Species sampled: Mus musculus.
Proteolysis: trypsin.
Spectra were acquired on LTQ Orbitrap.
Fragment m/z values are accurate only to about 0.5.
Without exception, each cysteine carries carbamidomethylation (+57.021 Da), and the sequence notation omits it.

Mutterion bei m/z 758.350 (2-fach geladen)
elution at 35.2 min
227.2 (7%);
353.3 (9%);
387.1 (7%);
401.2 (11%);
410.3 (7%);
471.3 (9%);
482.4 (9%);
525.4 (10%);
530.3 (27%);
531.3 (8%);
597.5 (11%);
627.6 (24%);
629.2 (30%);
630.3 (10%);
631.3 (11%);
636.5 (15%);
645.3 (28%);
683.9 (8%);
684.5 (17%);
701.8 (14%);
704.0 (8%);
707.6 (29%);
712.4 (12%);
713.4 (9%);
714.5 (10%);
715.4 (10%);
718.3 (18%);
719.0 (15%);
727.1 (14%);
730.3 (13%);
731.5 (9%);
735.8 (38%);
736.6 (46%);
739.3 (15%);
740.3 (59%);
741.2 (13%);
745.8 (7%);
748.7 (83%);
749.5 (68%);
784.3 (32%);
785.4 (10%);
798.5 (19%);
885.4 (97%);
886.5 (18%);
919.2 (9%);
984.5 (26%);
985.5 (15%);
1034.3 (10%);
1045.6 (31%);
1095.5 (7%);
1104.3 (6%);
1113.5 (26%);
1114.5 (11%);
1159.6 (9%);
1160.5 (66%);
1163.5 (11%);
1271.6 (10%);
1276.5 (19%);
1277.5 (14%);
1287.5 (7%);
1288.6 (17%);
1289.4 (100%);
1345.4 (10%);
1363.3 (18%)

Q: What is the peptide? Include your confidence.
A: IIEDCSNSDETVK[Label:13C(6)] [near certain]

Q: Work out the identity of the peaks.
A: 1289.4 [y11], 885.4 [y8], 1160.5 [y10], 1045.6 [y9], 645.3 [y11^2], 798.5 [y7], 886.5 [y8 M+1], 718.3 [b6], 684.5 [y6], 701.8 [y12^2], 1163.5 [b10], 631.3 [b5], 597.5 [y5], 1271.6 [y11-H2O], 1034.3 [b9], 1345.4 [b12-H2O], 482.4 [y4], 919.2 [b8], 471.3 [b4], 353.3 [y3], 227.2 [b2]

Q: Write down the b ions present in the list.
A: b2, b4, b5, b6, b8, b9 and b10.